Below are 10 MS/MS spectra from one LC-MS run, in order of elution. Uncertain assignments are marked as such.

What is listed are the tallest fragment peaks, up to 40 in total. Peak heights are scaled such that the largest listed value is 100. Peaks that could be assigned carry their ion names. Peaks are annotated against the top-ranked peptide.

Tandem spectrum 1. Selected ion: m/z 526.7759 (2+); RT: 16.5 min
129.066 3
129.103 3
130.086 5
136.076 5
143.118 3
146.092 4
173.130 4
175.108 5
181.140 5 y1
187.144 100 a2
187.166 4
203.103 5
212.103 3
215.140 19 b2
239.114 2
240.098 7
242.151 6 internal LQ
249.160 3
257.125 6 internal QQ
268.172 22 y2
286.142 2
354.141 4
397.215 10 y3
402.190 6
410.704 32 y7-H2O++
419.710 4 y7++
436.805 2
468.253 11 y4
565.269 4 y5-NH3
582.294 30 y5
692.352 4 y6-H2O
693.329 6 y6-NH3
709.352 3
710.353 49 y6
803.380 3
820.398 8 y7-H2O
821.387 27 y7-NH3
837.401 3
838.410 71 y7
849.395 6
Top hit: TLQQNAESR[Label:13C(6)]
Estimated confidence: 99%
Other candidates: none
Modified residues: a heavy SILAC label on R9; Formula: C35[13C]6H71N15O17; Taxon: Homo sapiens

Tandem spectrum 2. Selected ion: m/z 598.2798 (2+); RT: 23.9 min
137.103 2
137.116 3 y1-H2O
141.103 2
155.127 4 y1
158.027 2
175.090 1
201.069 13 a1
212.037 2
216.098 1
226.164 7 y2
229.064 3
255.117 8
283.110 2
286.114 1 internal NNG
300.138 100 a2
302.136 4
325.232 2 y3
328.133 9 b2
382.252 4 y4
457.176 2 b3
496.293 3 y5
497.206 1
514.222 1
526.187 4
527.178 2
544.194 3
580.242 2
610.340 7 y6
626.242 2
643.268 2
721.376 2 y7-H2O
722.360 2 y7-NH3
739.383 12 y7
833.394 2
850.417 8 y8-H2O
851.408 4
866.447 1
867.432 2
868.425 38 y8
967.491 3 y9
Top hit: C[+125.0477]VEENNGVAK[+8.0142]
Estimated confidence: 90%
Other candidates: none
Taxon: Homo sapiens

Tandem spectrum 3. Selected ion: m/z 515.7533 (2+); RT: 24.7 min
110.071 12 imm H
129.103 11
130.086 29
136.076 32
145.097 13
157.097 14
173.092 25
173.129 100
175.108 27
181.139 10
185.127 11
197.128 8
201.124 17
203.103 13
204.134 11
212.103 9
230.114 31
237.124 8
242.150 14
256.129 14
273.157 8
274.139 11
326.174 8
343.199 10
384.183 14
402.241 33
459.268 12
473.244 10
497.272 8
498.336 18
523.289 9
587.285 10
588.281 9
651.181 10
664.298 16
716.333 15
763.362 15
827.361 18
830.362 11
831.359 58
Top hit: C[+125.0477]GESGHLAK[+4.0251]
Estimated confidence: 35%
Other candidates: none

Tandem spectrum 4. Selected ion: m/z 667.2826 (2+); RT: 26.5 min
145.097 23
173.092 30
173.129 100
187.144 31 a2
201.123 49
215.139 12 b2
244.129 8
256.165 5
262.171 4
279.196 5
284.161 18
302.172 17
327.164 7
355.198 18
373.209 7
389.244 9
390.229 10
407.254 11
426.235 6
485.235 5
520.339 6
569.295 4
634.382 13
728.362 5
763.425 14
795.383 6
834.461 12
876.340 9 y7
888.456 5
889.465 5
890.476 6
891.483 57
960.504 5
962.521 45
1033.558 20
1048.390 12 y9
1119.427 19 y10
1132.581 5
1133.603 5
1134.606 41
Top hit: TLAGDSSSDC[+125.0477]SR[+10.0083]
Estimated confidence: 55%
Other candidates: none

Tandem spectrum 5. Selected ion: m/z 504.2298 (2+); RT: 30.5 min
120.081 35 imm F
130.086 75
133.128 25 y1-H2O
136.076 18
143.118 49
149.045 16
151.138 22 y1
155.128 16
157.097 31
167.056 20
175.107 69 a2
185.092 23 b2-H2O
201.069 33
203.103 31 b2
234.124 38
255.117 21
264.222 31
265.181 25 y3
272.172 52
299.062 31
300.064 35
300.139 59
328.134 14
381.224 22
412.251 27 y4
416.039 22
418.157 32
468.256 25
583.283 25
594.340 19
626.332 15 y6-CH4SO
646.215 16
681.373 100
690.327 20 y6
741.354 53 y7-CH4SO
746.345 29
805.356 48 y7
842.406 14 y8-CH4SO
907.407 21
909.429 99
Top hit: TTDMM[Oxidation]FGGK[Label:2H(4)]
Estimated confidence: 55%
Other candidates: TTDM[Oxidation]MFGGK[Label:2H(4)] (prob. 40%)
Taxon: Homo sapiens

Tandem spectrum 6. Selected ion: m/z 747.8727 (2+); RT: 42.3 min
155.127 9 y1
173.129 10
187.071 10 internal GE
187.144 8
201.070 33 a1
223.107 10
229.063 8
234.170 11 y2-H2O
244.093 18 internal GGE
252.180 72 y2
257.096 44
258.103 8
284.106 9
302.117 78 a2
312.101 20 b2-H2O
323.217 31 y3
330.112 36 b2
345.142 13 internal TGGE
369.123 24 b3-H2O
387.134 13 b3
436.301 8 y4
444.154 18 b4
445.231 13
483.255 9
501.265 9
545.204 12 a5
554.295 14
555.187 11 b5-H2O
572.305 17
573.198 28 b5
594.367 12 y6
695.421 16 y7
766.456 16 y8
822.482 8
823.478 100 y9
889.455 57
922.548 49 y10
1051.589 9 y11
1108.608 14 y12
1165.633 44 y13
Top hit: C[+125.0477]TGGEVGATSALAPK[+8.0142]
Estimated confidence: 90%
Other candidates: none
Taxon: Homo sapiens

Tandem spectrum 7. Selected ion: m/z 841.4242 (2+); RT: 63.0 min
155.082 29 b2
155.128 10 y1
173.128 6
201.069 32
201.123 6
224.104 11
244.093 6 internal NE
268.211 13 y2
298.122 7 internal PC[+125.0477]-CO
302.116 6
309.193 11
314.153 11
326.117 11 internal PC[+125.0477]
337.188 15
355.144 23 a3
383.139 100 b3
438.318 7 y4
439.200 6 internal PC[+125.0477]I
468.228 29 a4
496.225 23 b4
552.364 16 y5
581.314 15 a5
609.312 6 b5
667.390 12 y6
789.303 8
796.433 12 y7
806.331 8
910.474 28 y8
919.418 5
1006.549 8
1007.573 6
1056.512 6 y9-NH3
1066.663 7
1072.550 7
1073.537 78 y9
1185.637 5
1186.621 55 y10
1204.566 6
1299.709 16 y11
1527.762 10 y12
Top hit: GPC[+125.0477]IIYNEDNGIIK[+8.0142]
Estimated confidence: 90%
Other candidates: none
Taxon: Homo sapiens

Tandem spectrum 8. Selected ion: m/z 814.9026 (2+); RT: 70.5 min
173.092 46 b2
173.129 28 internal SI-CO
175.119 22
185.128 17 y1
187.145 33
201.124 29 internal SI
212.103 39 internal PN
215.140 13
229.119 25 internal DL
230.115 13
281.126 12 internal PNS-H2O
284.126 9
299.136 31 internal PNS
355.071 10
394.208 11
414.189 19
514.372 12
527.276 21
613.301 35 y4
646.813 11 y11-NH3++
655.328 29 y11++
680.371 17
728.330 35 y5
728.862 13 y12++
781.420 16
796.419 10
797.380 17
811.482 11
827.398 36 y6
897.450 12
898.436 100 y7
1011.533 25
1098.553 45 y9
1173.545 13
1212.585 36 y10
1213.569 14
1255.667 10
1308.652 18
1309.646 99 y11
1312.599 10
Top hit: TAFPNSIAVDLC[+125.0477]SR[+10.0083]
Estimated confidence: 90%
Other candidates: none
Taxon: Homo sapiens

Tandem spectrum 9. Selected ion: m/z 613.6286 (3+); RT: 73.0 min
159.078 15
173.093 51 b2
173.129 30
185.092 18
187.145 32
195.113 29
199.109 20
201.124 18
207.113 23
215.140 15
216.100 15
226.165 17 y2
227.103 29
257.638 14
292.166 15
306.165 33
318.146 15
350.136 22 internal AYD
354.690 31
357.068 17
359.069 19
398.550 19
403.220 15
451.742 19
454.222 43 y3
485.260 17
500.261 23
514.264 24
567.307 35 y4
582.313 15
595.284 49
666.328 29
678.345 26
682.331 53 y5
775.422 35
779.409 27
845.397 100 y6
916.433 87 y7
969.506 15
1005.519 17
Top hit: TASTSFTNIAYDLC[+125.0477]AK[+8.0142]
Estimated confidence: 90%
Other candidates: none
Taxon: Homo sapiens

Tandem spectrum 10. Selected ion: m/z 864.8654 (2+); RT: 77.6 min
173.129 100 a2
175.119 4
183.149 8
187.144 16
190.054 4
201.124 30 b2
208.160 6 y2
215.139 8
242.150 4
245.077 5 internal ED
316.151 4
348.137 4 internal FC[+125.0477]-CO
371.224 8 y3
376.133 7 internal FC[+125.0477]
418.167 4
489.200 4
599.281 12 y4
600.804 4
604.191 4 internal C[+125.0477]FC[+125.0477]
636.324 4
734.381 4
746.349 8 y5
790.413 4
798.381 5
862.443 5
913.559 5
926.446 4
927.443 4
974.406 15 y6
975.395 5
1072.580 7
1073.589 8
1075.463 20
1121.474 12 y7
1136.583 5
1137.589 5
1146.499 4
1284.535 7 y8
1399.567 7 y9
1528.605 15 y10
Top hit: TVEDYFC[+125.0477]FC[+125.0477]YGK[+4.0251]
Estimated confidence: 90%
Other candidates: none
Taxon: Homo sapiens

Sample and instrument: The sample was sourced from Homo sapiens. The study asks how cells tolerate RNA damage caused by the chemotherapeutic nucleoside analogue azacytidine, and identifies RNF25 as a resistance factor and GCN1/GCN2 as mediators of the integrated stress response. Triple-SILAC-labelled HAP1 cells of different genotypes (control AAVS, RNF25, GCN1 or GCN2 knockout) were treated with cytidine or azacytidine for 4 hours. Labels were pooled, and ubiquitylome (diGly) and phosphoproteome enrichments were analysed. Experimental condition: strain: HAP1; material: cells; dose: 5 µM; time: 4 hours; extract: diGly (ubiquitin remnant) peptide enrichment. Proteolytic enzyme: trypsin. The spectra come from Q Exactive Plus, and fragmentation was by HCD.